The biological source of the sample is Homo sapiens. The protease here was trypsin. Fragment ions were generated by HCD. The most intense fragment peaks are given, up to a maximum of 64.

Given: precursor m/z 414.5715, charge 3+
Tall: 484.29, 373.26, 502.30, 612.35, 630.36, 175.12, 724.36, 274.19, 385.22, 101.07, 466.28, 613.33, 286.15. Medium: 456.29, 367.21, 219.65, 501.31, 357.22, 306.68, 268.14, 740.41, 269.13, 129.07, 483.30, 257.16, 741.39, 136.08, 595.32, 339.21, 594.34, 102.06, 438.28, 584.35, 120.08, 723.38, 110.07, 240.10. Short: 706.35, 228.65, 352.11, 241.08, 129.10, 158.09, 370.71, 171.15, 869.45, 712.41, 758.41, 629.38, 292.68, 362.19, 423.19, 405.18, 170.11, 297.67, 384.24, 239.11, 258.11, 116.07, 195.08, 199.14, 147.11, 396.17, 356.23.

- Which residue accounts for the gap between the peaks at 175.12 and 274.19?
  The residue mass of valine (V) is 99.07, which matches the gap of 99.07.

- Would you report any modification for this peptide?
  No.

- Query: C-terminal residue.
  Arginine, symbol R.

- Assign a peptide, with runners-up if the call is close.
  #1 ERVVQQEVVR	99%

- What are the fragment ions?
  b4 (484.29); y3 (373.26); y4 (502.30); b5 (612.35); y5 (630.36); y1 (175.12); y2 (274.19); b3 (385.22); immonium Q (101.07); b4-H2O (466.28); y5-NH3 (613.33); b2 (286.15); a4 (456.29); b3-H2O (367.21); a3 (357.22); b5^2 (306.68); b2-H2O (268.14); b6 (740.41); b2-NH3 (269.13); RVVQ internal (483.30); y2-NH3 (257.16); y6-NH3 (741.39); b5-NH3 (595.32); b5-H2O (594.34); a1 (102.06); a5 (584.35); b6-NH3 (723.38); QE-H2O internal (240.10); y1-NH3 (158.09); b6^2 (370.71); VV-CO internal (171.15); b7 (869.45); a6 (712.41); y6 (758.41); b6-NH3^2 (362.19); b5-H2O^2 (297.67); QE internal (258.11); VV internal (199.14); y3-NH3 (356.23)

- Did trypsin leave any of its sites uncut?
  The number of missed sites is 1: after R2.

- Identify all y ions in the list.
  y1, y2, y3, y4, y5 and y6.